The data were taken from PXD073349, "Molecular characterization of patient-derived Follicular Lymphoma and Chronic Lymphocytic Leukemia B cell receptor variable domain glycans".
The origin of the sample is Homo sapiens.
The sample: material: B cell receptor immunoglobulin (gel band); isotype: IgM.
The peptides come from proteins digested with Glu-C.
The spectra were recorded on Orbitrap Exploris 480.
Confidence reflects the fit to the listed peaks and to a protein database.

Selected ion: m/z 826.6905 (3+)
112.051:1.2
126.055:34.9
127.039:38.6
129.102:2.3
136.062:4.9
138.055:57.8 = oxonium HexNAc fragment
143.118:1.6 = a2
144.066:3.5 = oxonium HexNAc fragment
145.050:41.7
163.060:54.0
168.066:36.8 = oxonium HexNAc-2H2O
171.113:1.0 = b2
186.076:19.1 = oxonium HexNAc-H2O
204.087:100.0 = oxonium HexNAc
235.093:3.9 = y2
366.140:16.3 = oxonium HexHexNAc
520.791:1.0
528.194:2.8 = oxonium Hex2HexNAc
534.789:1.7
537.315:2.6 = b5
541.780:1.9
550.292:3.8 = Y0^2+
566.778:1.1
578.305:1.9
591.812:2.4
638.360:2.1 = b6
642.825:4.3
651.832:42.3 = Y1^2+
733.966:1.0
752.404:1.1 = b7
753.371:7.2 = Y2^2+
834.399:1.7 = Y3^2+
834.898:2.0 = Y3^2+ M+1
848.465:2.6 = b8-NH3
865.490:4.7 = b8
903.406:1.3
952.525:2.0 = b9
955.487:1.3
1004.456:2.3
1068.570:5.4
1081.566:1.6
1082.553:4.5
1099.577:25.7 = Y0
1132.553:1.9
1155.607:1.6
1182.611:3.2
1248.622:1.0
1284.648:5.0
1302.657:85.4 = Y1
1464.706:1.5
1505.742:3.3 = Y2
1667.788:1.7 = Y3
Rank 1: AVKTHTN(+1378.48)ISE
Est. probability: 90%
Modified residues: an N-glycan of composition HexNAc2Hex6 on N7; Chemical formula: C98H164N16O57; Precursor mass error: +2.8 ppm; Share of listed intensity explained: 66%; Backbone bonds with an ion: 6 of 9; Precursor neutral mass: 2477.050 Da